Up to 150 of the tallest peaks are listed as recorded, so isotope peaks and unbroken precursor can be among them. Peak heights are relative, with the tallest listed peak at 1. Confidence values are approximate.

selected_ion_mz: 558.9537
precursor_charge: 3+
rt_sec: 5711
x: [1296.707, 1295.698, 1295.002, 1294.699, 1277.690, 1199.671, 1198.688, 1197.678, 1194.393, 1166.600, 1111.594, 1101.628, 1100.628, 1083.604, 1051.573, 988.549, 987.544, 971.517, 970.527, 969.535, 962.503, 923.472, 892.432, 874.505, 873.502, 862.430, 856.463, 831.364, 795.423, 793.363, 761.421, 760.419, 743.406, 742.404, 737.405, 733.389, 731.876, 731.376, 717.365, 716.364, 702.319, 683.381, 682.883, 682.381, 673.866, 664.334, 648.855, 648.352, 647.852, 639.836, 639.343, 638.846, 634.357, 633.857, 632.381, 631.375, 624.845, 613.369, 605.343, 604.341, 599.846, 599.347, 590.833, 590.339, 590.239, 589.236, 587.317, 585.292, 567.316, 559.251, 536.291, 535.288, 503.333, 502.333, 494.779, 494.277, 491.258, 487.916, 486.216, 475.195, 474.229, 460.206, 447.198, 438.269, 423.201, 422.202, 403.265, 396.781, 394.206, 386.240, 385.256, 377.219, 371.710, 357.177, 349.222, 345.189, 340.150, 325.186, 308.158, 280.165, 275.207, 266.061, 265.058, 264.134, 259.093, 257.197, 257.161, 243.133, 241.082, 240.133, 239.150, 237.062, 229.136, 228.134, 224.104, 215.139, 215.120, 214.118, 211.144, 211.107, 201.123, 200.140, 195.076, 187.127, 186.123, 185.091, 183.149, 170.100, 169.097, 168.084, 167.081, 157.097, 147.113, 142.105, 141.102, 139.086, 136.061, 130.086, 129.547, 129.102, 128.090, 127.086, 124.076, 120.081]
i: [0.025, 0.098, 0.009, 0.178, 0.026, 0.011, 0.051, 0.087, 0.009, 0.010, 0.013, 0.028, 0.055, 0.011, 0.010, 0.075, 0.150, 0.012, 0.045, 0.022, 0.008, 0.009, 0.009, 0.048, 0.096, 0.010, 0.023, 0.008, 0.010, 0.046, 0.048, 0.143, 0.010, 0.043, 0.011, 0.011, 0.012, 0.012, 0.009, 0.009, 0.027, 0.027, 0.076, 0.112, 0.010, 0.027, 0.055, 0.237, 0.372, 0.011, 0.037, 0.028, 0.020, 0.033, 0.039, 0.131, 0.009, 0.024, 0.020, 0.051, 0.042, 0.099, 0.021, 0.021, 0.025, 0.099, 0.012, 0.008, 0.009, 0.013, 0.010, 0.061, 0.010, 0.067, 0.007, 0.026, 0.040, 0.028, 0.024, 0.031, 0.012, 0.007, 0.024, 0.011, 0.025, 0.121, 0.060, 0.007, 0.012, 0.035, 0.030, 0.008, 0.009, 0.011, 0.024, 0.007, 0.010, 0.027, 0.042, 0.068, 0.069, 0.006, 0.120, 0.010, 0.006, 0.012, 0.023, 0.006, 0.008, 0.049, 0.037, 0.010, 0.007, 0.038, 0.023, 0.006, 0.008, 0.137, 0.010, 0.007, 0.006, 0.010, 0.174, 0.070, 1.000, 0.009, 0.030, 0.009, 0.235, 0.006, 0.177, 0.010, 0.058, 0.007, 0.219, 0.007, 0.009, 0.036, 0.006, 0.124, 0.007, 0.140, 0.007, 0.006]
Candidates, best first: {"NVPS[Phospho]PLNLEEVQKK": 0.99}
Elemental formula: C70H120N19O26P; Calculated mass: 1673.8390 Da; Error: +0.2 ppm; Intensity explained: 56%; Bond coverage: 11 of 13; Order taken from the database: N1-V2, P3-S4
Annotation: 147.113 is y1, 275.207 is y2, 403.265 is y3, 502.333 is y4, 631.375 is y5, 760.419 is y6, 873.502 is y7, 987.544 is y8, 494.277 is y8(2+), 1100.628 is y9, 1197.678 is y10, 599.347 is y10(2+), 731.376 is y12(2+), 487.916 is y12(3+), 214.118 is b2, 129.102 is y1-H2O, 130.086 is y1-NH3, 257.197 is y2-H2O, 385.256 is y3-H2O, 386.240 is y3-NH3, 613.369 is y5-H2O, 742.404 is y6-H2O, 371.710 is y6-H2O(2+), 969.535 is y8-H2O, 970.527 is y8-NH3, 1083.604 is y9-NH3, 590.833 is y10-NH3(2+), 633.857 is y11-H3PO4(2+), 682.381 is y12-H3PO4(2+), 186.123 is a2, 183.149 is internal PL-CO, 200.140 is internal LN-CO, 211.144 is internal PL, 215.139 is internal LE-CO, 228.134 is internal LN, 237.062 is internal PS[Phospho]-CO, 241.082 is internal EE-H2O, 243.133 is internal LE, 257.161 is internal QK, 259.093 is internal EE, 265.058 is internal PS[Phospho], 325.186 is internal PLN, 357.177 is internal NLE, 438.269 is internal PLNL, 475.195 is internal PS[Phospho]PL, 486.216 is internal NLEE, 567.316 is internal PLNLE, 589.236 is internal PS[Phospho]PLN, 702.319 is internal PS[Phospho]PLNL, 187.127 is a2+i, 215.120 is b2+i, 229.136 is internal LN+i, 266.061 is internal PS[Phospho]+i, 494.779 is y8(2+)+i, 503.333 is y4+i, 590.239 is internal PS[Phospho]PLN+i, 599.846 is y10(2+)+i, 632.381 is y5+i, 634.357 is y11-H3PO4(2+)+i, 682.883 is y12-H3PO4(2+)+i, 683.381 is y12-H3PO4(2+)+2i, 731.876 is y12(2+)+i, 743.406 is y6-H2O+i, 761.421 is y6+i, 874.505 is y7+i, 988.549 is y8+i, 1101.628 is y9+i, 1198.688 is y10+i

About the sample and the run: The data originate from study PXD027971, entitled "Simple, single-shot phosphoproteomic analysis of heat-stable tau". The study's record names Macaca mulatta and Rattus norvegicus. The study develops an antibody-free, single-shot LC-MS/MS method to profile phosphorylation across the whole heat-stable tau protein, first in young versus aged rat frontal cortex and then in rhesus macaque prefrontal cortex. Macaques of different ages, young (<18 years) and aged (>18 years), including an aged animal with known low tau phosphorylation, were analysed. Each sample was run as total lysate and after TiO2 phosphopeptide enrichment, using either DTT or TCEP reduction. Experimental condition: material: dorsolateral prefrontal cortex; time: 25.3 years of age; age group: aged; extract: heat-stable fraction, TiO2 phosphopeptide enrichment. Proteins were cut into peptides with trypsin. MS/MS acquired on Q Exactive.